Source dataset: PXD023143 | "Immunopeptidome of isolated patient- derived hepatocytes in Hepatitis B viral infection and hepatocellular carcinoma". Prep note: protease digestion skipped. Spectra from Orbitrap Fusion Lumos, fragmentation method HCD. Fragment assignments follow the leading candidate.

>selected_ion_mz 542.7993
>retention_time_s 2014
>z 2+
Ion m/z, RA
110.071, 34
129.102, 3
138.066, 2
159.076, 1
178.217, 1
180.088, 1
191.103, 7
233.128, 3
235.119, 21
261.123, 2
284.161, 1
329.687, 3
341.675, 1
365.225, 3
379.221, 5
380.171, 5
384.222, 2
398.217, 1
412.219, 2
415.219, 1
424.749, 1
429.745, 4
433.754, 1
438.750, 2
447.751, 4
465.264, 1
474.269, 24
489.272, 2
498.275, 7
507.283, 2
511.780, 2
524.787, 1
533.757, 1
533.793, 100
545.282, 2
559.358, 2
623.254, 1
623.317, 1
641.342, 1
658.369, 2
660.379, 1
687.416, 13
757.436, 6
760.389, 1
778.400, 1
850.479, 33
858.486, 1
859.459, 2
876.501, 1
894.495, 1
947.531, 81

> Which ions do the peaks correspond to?
191.103: y2, 559.358: y5, 687.416: y6, 850.479: y7, 947.531: y8, 474.269: y8++, 235.119: b2, 341.675: b5++, 398.217: b6++, 894.495: b7, 447.751: b7++, 498.275: b8++, 465.264: y8-H2O++, 380.171: b3-H2O, 778.400: b6-NH3, 438.750: b7-H2O++, 489.272: b8-H2O++, 533.793: parent-H2O++, 233.128: PY-CO internal, 261.123: PY internal, 545.282: PYQR internal, 658.369: PYQRI internal, 757.436: PYQRIV internal, 110.071: imm H

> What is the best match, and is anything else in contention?
HPYQRIVTA (99%)

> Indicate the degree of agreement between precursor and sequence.
From the calculated m/z, 542.7985, an error of +1.4 ppm follows.

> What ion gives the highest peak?
At m/z 533.793: parent-H2O++, corresponding to the whole peptide after loss of water.

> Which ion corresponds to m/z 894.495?
That peak, m/z 894.495, is b7: the first 7 residues (HPYQRIV), charge 1+.